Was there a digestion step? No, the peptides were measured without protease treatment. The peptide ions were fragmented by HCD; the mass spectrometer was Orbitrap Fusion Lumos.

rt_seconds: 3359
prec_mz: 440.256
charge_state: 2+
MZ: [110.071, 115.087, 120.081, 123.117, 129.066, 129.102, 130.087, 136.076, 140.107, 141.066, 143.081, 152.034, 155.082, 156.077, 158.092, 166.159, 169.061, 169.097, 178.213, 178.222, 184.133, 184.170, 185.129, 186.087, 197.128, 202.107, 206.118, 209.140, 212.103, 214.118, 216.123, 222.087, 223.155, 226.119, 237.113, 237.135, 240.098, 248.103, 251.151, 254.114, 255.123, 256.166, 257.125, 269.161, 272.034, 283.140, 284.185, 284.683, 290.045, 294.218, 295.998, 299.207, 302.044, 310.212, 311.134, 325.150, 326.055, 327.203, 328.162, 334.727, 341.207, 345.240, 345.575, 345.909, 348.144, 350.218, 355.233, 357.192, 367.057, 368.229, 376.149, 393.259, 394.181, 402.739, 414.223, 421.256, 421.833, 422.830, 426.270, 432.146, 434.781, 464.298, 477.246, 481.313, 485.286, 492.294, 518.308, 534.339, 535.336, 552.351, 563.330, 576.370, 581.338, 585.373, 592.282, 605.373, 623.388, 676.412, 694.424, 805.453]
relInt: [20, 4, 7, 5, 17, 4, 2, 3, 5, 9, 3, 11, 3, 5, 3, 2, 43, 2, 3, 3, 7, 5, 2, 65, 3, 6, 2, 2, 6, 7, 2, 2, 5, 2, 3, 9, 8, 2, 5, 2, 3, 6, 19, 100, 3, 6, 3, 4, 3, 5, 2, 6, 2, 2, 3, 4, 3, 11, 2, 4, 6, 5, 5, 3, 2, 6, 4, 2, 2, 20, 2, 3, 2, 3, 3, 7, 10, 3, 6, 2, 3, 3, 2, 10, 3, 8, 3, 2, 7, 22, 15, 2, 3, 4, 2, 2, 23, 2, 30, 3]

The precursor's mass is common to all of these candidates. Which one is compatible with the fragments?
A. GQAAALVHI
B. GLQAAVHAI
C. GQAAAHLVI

GQAAALVHI, choice A.

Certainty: 99%
Assigned peaks:
m/z 110.071: imm H
m/z 115.087: int AA-CO
m/z 143.081: int AA
m/z 158.092: a2
m/z 169.061: b2-NH3
m/z 185.129: int AL
m/z 186.087: b2
m/z 209.140: int VH-CO
m/z 214.118: int AAA
m/z 237.135: int VH
m/z 240.098: b3-NH3
m/z 251.151: y2-H2O
m/z 256.166: int AAL
m/z 257.125: b3
m/z 269.161: y2
m/z 311.134: b4-NH3
m/z 327.203: int AAAL
m/z 328.162: b4
m/z 350.218: y3-H2O
m/z 355.233: int AALV
m/z 368.229: y3
m/z 421.256: int ALVH
m/z 481.313: y4
m/z 552.351: y5
m/z 623.388: y6
m/z 694.424: y7
m/z 805.453: y8-NH3